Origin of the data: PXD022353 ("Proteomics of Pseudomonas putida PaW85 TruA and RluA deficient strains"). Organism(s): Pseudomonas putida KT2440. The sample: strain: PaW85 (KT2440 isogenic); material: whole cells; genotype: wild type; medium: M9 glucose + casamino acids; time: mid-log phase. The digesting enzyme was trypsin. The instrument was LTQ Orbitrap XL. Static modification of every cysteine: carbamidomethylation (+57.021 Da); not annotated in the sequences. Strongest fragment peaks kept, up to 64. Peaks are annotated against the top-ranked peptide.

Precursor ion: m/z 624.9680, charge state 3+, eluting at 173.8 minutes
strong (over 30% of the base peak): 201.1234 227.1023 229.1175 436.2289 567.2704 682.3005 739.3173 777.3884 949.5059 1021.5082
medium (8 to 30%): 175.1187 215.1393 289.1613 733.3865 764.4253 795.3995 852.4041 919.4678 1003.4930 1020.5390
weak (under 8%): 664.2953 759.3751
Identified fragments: {"175.1187": "y1 +R", "289.1613": "y3 +GG", "436.2289": "y4 +F", "567.2704": "y5 +M", "682.3005": "y6 +D", "739.3173": "y7 +G", "852.4041": "y8 +I", "795.3995": "b7", "777.3884": "b7-H2O", "1003.4930": "b9-H2O", "215.1393": "a2", "201.1234": "SL internal", "227.1023": "PE internal"}
ID: ELTNHSLPEIGDMFGGR, probability 99%
Backbone bonds with an ion: 8 of 16
Organism: Pseudomonas putida